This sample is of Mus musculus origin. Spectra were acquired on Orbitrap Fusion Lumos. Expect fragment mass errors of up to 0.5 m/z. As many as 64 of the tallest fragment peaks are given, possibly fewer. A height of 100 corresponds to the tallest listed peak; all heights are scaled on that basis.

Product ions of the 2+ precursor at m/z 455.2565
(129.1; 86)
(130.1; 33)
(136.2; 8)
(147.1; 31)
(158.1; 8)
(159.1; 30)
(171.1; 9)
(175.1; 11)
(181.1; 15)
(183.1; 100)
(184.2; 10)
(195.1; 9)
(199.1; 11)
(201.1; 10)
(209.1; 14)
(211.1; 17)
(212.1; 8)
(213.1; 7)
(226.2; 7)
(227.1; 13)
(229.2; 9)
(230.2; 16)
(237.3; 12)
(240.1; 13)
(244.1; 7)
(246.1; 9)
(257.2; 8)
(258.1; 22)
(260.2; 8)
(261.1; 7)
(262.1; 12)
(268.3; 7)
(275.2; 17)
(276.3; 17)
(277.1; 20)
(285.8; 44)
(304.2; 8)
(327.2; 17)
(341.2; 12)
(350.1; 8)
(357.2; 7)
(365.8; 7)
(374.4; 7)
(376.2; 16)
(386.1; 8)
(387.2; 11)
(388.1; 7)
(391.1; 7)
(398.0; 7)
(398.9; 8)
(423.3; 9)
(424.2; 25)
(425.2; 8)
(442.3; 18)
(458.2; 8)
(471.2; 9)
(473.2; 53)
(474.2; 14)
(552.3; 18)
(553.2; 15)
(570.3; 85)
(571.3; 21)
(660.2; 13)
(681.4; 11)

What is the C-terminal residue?
K, lysine.

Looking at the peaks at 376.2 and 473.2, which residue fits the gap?
Between the peaks lies a gap of 97.0, matching proline (P), for which the residue mass is 97.1.

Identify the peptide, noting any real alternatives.
(-nh3)-QVEPPTKK [99%]

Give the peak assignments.
a2+ (183.1) | y1-H2O+ (129.1) | y5+ (570.3) | y4+ (473.2) | y5++ (285.8) | y1+ (147.1) | y2-NH3+ (258.1) | y5+ M+1 (571.3) | y5-H2O+ (552.3) | y2+ (275.2) | b2+ (211.1) | y3+ (376.2) | y4+ M+1 (474.2) | y4++ (237.3) | y6-H2O+ (681.4) | y2-H2O+ (257.2)